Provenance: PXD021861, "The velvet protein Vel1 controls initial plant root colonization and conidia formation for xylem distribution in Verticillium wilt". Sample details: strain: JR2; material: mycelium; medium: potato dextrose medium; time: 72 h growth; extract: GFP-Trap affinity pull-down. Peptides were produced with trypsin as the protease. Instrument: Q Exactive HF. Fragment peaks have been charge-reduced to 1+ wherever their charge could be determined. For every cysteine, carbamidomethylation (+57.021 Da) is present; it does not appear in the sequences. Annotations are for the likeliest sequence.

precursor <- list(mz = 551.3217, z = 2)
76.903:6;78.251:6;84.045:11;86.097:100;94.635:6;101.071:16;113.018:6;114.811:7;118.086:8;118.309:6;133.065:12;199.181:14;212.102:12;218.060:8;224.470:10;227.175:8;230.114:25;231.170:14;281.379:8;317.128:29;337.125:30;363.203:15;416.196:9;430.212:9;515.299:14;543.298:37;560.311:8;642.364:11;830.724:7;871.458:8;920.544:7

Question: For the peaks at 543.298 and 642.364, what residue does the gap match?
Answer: They sit 99.066 apart, and that matches valine (V) (residue mass 99.068).

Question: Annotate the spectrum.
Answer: 84.045 = immonium Q-NH3; 86.097 = immonium L/I; 101.071 = immonium Q; 118.086 = y1; 199.181 = a2; 212.102 = TQ-H2O internal; 218.060 = CG internal; 227.175 = b2; 230.114 = TQ internal; 231.170 = y2; 317.128 = CGV internal; 416.196 = CGVV internal; 430.212 = LCGV internal; 515.299 = a5; 543.298 = b5; 642.364 = b6

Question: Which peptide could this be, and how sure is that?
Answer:
* LLCGVVTQLV | 99%

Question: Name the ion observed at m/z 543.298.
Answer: Identity of m/z 543.298: b5 - the first 5 residues (LLCGV), charge 1+.

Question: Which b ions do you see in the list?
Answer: b2, b5 and b6.